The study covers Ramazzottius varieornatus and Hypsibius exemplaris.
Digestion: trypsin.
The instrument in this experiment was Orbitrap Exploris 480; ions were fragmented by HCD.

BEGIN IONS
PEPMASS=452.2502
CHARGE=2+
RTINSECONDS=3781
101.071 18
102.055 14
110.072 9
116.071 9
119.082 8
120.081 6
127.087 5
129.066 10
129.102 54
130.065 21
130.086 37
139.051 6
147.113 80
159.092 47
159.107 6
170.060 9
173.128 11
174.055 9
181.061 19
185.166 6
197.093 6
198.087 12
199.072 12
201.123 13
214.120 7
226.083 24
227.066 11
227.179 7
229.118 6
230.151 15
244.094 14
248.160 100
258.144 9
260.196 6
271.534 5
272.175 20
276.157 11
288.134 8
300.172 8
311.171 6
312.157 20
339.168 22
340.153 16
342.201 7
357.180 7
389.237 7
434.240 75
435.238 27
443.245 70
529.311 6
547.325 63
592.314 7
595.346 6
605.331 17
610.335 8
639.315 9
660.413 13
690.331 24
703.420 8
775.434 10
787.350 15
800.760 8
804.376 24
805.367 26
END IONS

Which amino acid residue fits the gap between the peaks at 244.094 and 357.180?
Gap 113.086: leucine or isoleucine (L/I), residue mass 113.084.

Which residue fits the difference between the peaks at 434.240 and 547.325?
Measured gap 113.085 versus residue mass 113.084: a match to leucine or isoleucine (L/I).

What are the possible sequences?
  QDILWTK, probability 99%

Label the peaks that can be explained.
  147.113 y1
  248.160 y2
  434.240 y3
  547.325 y4
  660.413 y5
  775.434 y6
  244.094 b2
  357.180 b3
  129.102 y1-18
  130.086 y1-17
  230.151 y2-18
  529.311 y4-18
  226.083 b2-18
  227.066 b2-17
  339.168 b3-18
  340.153 b3-17
  639.315 b5-17
  101.071 a1
  443.245 p-18(2+)
  201.123 internal-DI-28
  229.118 internal-DI
  272.175 internal-LW-28
  288.134 internal-WT
  300.172 internal-LW
  342.201 internal-DIL
  159.092 imm W